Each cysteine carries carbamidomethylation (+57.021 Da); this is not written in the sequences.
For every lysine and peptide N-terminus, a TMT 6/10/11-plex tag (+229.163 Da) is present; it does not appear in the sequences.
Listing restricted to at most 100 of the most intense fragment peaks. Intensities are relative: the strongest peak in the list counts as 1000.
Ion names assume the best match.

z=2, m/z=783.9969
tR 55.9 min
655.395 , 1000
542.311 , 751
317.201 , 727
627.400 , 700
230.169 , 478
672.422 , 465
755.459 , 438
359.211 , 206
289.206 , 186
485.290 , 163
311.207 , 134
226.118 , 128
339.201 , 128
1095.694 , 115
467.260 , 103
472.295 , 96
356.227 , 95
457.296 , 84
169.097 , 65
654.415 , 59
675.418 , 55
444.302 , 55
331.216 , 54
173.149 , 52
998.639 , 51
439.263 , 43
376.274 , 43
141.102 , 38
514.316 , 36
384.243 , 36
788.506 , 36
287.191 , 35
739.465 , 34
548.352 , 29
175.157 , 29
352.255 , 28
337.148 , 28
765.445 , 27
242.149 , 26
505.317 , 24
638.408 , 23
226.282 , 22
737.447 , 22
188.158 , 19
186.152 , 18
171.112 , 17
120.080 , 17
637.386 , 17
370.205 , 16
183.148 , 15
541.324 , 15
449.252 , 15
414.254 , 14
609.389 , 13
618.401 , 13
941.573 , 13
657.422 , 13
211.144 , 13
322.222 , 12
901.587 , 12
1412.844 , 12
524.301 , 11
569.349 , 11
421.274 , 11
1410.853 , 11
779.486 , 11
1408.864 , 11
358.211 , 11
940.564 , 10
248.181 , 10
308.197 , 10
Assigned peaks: 376.274 -> y1 +K, 505.317 -> y2 +E, 618.401 -> y3 +L, 675.418 -> y4 +G, 788.506 -> y5 +L, 901.587 -> y6 +L, 998.639 -> y7 +P, 1095.694 -> y8 +P, 548.352 -> y8(2+), 359.211 -> b1 +E, 472.295 -> b2 +I, 569.349 -> b3 +P, 779.486 -> b5 +PL, 331.216 -> a1, 444.302 -> a2, 230.169 -> tag ion
Ranked matches:
1) EIPPLLGLEK: 0.90
Modified residues: only the fixed ones
Monoisotopic mass: 1565.9798 Da
Error: -0.4 ppm
Bonds covered: 9 of 9
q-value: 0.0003
From protein: HAUS augmin-like complex subunit 4 (HAUS4, Q9H6D7)
Measured neutral mass: 1565.979 Da

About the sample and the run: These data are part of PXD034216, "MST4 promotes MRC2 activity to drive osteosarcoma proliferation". organism=Homo sapiens. Sample details: strain: SaOS-2; material: osteosarcoma cells; tmt mix: MST4 overexpression and empty vector control, three replicates each. The sample was digested using trypsin. The instrument in this experiment was Orbitrap Fusion; ions were fragmented by HCD.